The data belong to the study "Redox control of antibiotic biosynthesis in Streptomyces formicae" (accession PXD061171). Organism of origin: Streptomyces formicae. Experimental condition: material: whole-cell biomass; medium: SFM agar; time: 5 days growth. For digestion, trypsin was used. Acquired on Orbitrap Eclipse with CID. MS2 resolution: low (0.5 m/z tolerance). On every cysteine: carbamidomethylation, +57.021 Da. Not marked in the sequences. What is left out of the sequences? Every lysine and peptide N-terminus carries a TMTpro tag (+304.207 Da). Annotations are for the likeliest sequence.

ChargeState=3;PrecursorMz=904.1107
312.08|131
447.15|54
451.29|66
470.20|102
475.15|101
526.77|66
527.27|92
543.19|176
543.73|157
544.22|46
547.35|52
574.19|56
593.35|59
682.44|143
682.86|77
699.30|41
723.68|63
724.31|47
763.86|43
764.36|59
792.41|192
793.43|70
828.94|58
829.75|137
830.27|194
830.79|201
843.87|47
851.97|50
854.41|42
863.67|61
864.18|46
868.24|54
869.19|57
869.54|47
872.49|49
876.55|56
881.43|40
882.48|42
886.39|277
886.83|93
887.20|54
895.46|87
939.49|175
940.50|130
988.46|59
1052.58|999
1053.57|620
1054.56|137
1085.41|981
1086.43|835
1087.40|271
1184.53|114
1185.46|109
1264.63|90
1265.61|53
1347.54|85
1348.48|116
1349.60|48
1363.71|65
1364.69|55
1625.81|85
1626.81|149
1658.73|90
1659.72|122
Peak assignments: 699.30 = y6; 988.46 = y8; 1085.41 = y9; 543.19 = y9++; 1184.53 = y10; 1347.54 = y11; 723.68 = y12++; 1658.73 = y14; 830.27 = y14++; 886.39 = y15++; 547.35 = b2; 792.41 = b4; 939.49 = b5; 470.20 = b5++; 1052.58 = b6; 1264.63 = b8; 1363.71 = b9; 763.86 = b10++; 1625.81 = b11; 682.44 = b9++ or y6-NH3; 793.43 = b4 isotope; 940.50 = b5 isotope; 1053.57 = b6 isotope; 1086.43 = y9 isotope; 1265.61 = b8 isotope; 1364.69 = b9 isotope
Shortlist: {"IEMNFLPDVYVPCEVCHGAR": "99%"}
Modifications: only the fixed ones; Molecular formula: C113[13C]7H185N29[15N]2O34S3; Error: +2.4 ppm; Matched intensity: 64%; From protein: UvrABC system protein A (uvrA, A0A291Q5X3); Location: 755-774; Precursor neutral mass: 2709.310 Da; Order not fixed by the main ion series: I1-E2, M3-N4, P7-D8, C13-E14, V15-R20